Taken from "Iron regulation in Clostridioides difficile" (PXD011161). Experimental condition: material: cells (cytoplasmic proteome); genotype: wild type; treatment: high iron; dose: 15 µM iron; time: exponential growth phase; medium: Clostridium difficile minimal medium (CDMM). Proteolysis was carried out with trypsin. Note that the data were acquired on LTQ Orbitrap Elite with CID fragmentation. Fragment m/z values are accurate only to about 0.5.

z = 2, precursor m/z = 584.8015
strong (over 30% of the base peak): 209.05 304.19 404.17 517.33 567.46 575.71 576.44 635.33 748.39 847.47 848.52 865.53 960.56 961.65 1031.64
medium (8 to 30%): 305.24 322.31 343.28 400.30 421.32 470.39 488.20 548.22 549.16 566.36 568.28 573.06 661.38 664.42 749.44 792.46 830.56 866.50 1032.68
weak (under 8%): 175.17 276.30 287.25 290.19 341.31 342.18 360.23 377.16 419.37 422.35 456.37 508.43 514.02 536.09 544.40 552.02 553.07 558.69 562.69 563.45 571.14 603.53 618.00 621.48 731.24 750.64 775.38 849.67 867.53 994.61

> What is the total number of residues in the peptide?
10 residues in total.

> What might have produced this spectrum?
* HAIVSIEDER (confidence 99%)

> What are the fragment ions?
175.17 [y1], 209.05 [b2], 287.25 [y2-NH3], 304.19 [y2], 322.31 [b3], 419.37 [y3], 421.32 [b4], 422.35 [b4 isotope], 508.43 [b5], 548.22 [y4], 575.71 [parent-H2O^2+], 603.53 [b6-H2O], 621.48 [b6], 661.38 [y5], 748.39 [y6], 749.44 [y6 isotope], 847.47 [y7], 848.52 [y7 isotope], 865.53 [b8], 866.50 [b8 isotope], 960.56 [y8], 961.65 [y8 isotope], 994.61 [b9], 1031.64 [y9], 1032.68 [y9 isotope]

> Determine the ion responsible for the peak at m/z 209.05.
What appears at m/z 209.05 is b2, namely the first 2 residues (HA), charge 1+.